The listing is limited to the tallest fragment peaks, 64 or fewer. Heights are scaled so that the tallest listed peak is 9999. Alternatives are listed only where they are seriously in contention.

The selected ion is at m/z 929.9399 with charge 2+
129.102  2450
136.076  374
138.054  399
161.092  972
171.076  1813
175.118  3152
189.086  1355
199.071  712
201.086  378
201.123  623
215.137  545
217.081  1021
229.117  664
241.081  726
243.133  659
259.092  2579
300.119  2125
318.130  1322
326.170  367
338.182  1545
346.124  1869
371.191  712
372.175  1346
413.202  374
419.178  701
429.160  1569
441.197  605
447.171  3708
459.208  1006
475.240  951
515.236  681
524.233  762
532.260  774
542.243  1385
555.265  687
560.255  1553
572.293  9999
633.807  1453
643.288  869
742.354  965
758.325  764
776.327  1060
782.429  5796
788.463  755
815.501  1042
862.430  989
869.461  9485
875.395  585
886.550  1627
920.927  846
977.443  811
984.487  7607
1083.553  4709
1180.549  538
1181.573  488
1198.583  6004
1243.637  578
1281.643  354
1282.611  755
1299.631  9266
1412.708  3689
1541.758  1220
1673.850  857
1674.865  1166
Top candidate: TSEELTDVDSPLPHYR (0.99)
PTMs: none
Intensity explained: 83%
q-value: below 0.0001
Interpreted peaks: [(175.118, "y1"), (338.182, "y2"), (475.240, "y3"), (572.293, "y4"), (782.429, "y6"), (869.461, "y7"), (984.487, "y8"), (1083.553, "y9"), (1198.583, "y10"), (1299.631, "y11"), (1412.708, "y12"), (1541.758, "y13"), (189.086, "b2"), (318.130, "b3"), (447.171, "b4"), (560.255, "b5"), (776.327, "b7"), (875.395, "b8"), (555.265, "y4-NH3"), (1282.611, "y11-NH3"), (171.076, "b2-H2O"), (300.119, "b3-H2O"), (429.160, "b4-H2O"), (542.243, "b5-H2O"), (643.288, "b6-H2O"), (758.325, "b7-H2O"), (161.092, "a2"), (419.178, "a4"), (532.260, "a5"), (199.071, "int(SE-H2O)"), (215.137, "int(LT)"), (217.081, "int(SE)"), (241.081, "int(EE-H2O)"), (243.133, "int(EL)"), (259.092, "int(EE)"), (346.124, "int(SEE)"), (372.175, "int(EEL)"), (413.202, "int(DSPL)"), (459.208, "int(SEEL)"), (136.076, "imm Y")]

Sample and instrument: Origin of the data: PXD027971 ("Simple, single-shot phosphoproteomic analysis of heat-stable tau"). The study covers Macaca mulatta and Rattus norvegicus. Sample details: material: dorsolateral prefrontal cortex; time: 25.3 years of age; age group: aged; extract: heat-stable fraction, total lysate (unenriched). The protease used was trypsin. MS/MS acquired on Q Exactive.